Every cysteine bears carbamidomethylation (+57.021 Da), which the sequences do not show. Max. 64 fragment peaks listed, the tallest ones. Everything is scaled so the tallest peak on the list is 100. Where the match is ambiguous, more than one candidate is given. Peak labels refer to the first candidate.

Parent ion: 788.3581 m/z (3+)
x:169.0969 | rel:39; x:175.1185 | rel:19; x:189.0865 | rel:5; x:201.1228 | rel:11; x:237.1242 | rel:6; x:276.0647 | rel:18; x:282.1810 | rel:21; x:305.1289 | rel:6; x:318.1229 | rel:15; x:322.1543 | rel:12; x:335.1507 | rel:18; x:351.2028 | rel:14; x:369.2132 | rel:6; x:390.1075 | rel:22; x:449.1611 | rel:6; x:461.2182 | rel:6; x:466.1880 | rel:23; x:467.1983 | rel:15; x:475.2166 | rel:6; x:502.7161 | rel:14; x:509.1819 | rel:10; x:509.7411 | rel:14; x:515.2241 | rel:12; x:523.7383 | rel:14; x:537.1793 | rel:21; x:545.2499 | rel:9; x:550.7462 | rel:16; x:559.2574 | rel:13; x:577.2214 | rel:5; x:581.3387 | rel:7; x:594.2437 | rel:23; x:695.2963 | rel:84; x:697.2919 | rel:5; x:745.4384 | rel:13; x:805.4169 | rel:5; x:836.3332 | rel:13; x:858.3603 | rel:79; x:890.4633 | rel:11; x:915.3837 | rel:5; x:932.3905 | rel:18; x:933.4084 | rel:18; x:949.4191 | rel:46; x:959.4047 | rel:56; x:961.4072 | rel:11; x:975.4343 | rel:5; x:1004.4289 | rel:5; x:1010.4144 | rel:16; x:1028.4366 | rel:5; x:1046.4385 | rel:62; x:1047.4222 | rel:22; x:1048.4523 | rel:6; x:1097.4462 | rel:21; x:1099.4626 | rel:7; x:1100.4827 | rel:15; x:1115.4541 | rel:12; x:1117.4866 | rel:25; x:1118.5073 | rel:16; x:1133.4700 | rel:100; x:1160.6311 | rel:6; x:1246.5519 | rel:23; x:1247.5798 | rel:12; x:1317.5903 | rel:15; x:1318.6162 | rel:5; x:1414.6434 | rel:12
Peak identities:
169.0969 PA internal
175.1185 y1
189.0865 ST internal
201.1228 LS internal
276.0647 b2
282.1810 LPA internal
318.1229 y2-NH3
335.1507 y2
369.2132 PALS internal
390.1075 b3
449.1611 y3-NH3
466.1880 y3
475.2166 b8²⁺
509.1819 a4
515.2241 b9-NH3²⁺
523.7383 b9²⁺
537.1793 b4
550.7462 b10-NH3²⁺
559.2574 b10²⁺
577.2214 y4-NH3
594.2437 y4
695.2963 y5
836.3332 b7
858.3603 y6
932.3905 b8-NH3
949.4191 b8
959.4047 y7
1028.4366 y8-H2O
1046.4385 y8
1100.4827 b10-NH3
1115.4541 y9-H2O
1133.4700 y9
1246.5519 y10
1317.5903 y11
1414.6434 y12
Peptide candidates:
1. CDNFKGNLPALSSTYTQMCR	very strong, 99%
Precursor mass error: +0.9 ppm
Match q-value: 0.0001
Species: Dreissena polymorpha

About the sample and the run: Species: Dreissena polymorpha. Digestion enzyme: trypsin. The measurements were made on Q Exactive HF.